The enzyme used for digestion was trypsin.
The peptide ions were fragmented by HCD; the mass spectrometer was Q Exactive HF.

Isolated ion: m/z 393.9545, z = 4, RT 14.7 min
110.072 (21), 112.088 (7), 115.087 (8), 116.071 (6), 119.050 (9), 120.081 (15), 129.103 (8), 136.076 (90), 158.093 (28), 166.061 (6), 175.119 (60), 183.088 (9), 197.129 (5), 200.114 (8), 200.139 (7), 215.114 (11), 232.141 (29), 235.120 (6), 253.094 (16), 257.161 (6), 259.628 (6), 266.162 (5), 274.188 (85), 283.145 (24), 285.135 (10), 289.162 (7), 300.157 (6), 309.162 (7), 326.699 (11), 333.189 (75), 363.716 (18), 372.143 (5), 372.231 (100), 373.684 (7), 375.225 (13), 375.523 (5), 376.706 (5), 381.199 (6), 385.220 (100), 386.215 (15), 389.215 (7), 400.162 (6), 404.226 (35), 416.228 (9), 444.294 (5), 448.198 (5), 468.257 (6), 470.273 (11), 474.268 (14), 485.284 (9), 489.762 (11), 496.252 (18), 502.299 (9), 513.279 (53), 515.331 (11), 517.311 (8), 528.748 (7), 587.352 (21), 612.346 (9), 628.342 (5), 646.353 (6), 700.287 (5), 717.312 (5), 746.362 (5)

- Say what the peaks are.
  175.119 y1+, 232.141 y2+, 333.189 y3+, 404.226 y4+, 517.311 y5+, 646.353 y6+, 448.198 b3+, 700.287 b5+, 528.748 b8++, 158.093 y1-NH3+, 215.114 y2-NH3+, 386.215 y4-H2O+, 628.342 y6-H2O+, 283.145 a2+, 400.162 int(FHD), 110.072 imm. H, 112.088 imm. R-NH3, 120.081 imm. F, 136.076 imm. Y

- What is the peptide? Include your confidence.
  YFHDHKVEIATGR (prob. 99%)

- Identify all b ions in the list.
  b3, b5 and b8.

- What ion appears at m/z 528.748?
  The peak at m/z 528.748 is assigned to b8++, which represents the first 8 residues (YFHDHKVE), charge 2+.